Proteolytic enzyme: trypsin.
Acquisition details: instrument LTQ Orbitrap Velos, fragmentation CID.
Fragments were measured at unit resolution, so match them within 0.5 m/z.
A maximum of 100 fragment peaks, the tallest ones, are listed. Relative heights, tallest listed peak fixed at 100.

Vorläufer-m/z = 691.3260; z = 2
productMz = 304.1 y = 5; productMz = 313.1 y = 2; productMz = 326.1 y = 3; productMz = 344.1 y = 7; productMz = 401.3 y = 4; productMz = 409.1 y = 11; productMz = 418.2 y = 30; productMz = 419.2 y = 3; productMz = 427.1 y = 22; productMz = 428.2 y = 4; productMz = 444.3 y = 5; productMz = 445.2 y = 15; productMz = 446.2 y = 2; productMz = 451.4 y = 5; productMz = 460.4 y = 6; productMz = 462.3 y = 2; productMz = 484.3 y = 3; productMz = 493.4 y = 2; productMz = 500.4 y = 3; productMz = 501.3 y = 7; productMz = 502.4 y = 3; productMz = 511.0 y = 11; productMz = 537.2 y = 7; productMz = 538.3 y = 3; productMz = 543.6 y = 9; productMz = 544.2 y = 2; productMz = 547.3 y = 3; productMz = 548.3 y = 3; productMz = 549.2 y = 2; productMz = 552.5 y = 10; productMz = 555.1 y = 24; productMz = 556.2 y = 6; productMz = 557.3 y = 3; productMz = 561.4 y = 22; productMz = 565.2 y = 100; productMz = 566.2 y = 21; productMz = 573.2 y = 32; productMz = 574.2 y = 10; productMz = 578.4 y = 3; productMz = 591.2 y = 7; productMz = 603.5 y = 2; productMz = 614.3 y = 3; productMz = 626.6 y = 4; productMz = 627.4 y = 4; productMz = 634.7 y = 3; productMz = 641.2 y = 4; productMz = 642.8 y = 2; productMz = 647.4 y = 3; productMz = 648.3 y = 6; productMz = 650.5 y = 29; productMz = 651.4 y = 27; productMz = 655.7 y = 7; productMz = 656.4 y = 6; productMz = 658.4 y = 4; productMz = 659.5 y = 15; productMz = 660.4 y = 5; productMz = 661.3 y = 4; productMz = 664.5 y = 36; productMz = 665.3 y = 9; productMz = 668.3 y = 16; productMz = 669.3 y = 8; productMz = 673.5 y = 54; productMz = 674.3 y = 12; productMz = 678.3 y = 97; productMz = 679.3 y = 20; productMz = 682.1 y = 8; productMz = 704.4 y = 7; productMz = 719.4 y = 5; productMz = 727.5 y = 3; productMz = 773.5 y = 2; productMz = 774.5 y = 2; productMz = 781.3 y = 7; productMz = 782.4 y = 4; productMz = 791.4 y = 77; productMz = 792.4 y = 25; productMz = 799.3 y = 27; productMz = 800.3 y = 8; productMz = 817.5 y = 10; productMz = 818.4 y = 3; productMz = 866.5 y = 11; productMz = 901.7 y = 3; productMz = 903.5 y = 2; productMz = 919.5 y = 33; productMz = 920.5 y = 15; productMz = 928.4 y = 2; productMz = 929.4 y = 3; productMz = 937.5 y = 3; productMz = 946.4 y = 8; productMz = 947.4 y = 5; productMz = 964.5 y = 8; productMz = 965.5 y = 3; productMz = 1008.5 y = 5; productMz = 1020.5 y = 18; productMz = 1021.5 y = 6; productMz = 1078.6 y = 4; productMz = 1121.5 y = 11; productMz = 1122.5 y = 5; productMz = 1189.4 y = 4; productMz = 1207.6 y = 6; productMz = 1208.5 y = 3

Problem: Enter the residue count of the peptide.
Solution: Its length is 11 residues.

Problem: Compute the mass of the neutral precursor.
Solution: 1380.637 Da [(m/z − 1.00728) × 2].

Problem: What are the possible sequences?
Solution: EMTTQLIM[Oxidation]NER
Assignment confidence: secure

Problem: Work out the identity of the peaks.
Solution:
  304.1 y2
  344.1 b3-18
  401.3 y3-17
  418.2 y3
  419.2 y3 iso1
  445.2 b4-18
  446.2 b4-18 iso1
  511.0 y8^2
  547.3 y4-18
  552.5 y9-18^2
  561.4 y9^2
  565.2 y4
  566.2 y4 iso1
  573.2 b5-18
  591.2 b5
  678.3 y5
  679.3 y5 iso1
  682.1 parent-18^2
  704.4 b6
  791.4 y6
  792.4 y6 iso1
  799.3 b7-18
  817.5 b7
  818.4 b7 iso1
  919.5 y7
  920.5 y7 iso1
  946.4 b8-18
  964.5 b8
  965.5 b8 iso1
  1020.5 y8
  1021.5 y8 iso1
  1078.6 b9
  1121.5 y9
  1122.5 y9 iso1
  1189.4 b10-18
  1207.6 b10
  1208.5 b10 iso1

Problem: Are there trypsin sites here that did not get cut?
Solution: No.